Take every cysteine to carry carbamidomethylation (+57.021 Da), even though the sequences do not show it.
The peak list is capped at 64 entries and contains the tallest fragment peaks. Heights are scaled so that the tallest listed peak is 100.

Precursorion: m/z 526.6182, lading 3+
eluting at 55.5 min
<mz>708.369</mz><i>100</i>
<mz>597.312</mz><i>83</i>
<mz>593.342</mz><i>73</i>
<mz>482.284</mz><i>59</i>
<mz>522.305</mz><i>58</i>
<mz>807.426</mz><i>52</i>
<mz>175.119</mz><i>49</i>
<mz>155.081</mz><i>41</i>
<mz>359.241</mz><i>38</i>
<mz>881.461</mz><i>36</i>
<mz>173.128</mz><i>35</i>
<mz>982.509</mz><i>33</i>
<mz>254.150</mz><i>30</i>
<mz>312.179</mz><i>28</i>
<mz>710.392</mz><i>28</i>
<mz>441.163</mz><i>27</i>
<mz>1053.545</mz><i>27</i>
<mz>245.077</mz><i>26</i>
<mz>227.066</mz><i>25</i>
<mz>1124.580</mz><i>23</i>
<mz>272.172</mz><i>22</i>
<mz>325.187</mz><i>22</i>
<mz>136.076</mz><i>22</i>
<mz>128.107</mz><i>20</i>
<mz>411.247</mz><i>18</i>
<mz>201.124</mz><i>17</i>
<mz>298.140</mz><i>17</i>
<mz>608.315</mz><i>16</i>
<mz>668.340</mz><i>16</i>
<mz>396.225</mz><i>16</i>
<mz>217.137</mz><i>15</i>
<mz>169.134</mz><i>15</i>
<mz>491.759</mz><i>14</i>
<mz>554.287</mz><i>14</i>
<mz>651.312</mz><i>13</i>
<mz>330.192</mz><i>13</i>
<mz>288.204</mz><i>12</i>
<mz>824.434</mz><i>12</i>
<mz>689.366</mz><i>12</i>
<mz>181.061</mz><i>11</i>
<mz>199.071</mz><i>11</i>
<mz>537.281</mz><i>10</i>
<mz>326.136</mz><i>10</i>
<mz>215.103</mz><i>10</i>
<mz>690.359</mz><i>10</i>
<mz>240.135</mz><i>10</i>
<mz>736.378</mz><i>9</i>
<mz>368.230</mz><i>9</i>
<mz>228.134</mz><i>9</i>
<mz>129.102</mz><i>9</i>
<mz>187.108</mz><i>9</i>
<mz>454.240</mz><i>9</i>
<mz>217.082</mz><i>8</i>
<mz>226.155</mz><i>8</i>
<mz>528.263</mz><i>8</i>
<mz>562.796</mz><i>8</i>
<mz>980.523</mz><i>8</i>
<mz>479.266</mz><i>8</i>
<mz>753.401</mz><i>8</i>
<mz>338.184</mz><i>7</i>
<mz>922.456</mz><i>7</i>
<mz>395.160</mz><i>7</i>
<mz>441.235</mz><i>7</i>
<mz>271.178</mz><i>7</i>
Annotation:
  173.128 a2
  175.119 y1
  201.124 b2
  228.134 internal GVA
  254.150 internal PGV
  312.179 y2
  325.187 internal PGVA
  396.225 internal PGVAA
  411.247 y3
  441.235 y8++
  482.284 y4
  491.759 y9++
  554.287 y11-NH3++
  562.796 y11++
  597.312 y5
  689.366 y14++
  710.392 y6
  824.434 y7
  881.461 y8
  982.509 y9
  1053.545 y10
  1124.580 y11
Proposed peptide: VTPGVAATGNLDAVHR, 99%
Modifications: none
Formula: C67H112N22O22
Calculated monoisotopic mass: 1576.8322 Da
Mass error: +0.4 ppm
Bonds covered: 12 of 15
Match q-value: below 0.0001
Measured neutral mass: 1576.833 Da
Likely co-fragmented peptide: EDVDAYALR/2 at m/z 526.26, with b2 245.077, y2 288.204, y3 359.241, y4 522.305, y5 593.342, y6 708.369

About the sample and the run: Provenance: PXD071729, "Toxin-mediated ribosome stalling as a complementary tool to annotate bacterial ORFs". Taxon: Mycobacterium tuberculosis H37Rv. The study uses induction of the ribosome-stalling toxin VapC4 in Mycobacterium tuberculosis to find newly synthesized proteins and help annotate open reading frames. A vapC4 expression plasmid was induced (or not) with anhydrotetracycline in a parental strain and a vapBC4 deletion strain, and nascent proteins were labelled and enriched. Enzymatic digestion was performed using trypsin. For these measurements the instrument was Orbitrap Eclipse.